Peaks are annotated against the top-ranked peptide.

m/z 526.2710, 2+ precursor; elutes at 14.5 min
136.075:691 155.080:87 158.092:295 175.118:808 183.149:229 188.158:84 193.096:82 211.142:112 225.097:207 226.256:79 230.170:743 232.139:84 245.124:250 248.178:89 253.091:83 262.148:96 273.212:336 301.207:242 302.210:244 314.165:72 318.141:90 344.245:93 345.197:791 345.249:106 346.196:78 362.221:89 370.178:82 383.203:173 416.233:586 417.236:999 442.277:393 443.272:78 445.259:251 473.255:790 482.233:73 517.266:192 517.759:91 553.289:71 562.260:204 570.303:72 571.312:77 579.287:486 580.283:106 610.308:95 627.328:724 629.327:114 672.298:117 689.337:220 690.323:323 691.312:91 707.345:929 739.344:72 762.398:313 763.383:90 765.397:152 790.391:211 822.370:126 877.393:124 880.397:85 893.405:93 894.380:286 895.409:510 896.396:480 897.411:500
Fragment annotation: [(136.075, "imm(Y)"), (155.080, "int. PG"), (158.092, "y(1)-NH3+"), (175.118, "y(1)+"), (230.170, "intact tag"), (245.124, "y(2)-NH3+"), (262.148, "y(2)+"), (345.197, "b(1)+"), (445.259, "a(2)+"), (473.255, "b(2)+"), (482.233, "y(4)+"), (517.266, "p-H2O++"), (517.759, "p-NH3++"), (562.260, "y(5)-NH3+"), (570.303, "b(3)+"), (579.287, "y(5)+"), (610.308, "b(4)-NH3+"), (627.328, "b(4)+"), (689.337, "y(6)-H2O+"), (690.323, "y(6)-NH3+"), (707.345, "y(6)+"), (762.398, "a(5)+"), (790.391, "b(5)+")]
Best match: (+229.16)-DQPGYSR, probability 99%
Modifications: a TMT 6/10/11-plex tag on the N-terminus
Chemical formula: C42[13C]4H71N12[15N]O15
Calculated monoisotopic mass: 1050.5297 Da
Mass error: -2.2 ppm
Share of listed intensity explained: 53%
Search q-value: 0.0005
Organism: Homo sapiens
Order not fixed by the main ion series: none

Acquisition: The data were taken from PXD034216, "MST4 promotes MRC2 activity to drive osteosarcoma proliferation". Sample from Homo sapiens. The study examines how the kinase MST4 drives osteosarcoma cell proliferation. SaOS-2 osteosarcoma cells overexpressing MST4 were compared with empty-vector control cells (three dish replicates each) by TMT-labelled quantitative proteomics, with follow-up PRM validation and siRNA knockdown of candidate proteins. Experimental condition: strain: SaOS-2; material: osteosarcoma cells; tmt mix: MST4 overexpression and empty vector control, three replicates each. The peptides result from digestion with trypsin. The mass spectrometer used was Orbitrap Fusion, with HCD as the fragmentation method.